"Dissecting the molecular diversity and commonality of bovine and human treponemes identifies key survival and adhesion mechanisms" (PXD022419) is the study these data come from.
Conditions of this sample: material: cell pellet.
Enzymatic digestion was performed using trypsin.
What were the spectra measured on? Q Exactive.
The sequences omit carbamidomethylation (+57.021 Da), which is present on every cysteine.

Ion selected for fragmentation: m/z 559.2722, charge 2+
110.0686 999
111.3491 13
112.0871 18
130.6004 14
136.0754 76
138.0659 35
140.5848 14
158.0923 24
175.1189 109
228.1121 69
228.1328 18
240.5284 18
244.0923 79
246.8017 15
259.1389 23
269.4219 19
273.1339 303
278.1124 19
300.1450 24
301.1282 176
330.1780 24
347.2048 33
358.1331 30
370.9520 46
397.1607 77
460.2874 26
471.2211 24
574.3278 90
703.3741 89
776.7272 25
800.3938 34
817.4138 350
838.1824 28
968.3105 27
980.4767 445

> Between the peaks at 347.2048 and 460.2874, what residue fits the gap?
The gap amounts to 113.0826; the matching residue is leucine or isoleucine (L/I) at residue mass 113.0841.

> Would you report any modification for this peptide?
The answer is no.

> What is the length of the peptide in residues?
A total of 9 residues.

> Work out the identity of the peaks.
- y1 +R, 175.1189
- y3 +AT, 347.2048
- y4 +I, 460.2874
- y5 +N, 574.3278
- y6 +E, 703.3741
- y7 +N, 817.4138
- y8 +Y, 980.4767
- b2 +HY, 301.1282
- y1-NH3, 158.0923
- y2-NH3, 259.1389
- y3-NH3, 330.1780
- y7-NH3, 800.3938
- b3-H2O, 397.1607
- a2, 273.1339
- internal NI, 228.1328
- internal NE, 244.0923
- internal YN, 278.1124
- internal NEN, 358.1331
- internal NENI, 471.2211
- H immonium, 110.0686
- R-NH3 immonium, 112.0871
- Y immonium, 136.0754

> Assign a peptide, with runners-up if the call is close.
HYNENIATR - 0.99

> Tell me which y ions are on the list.
y1, y3, y4, y5, y6, y7 and y8.

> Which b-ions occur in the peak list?
b2.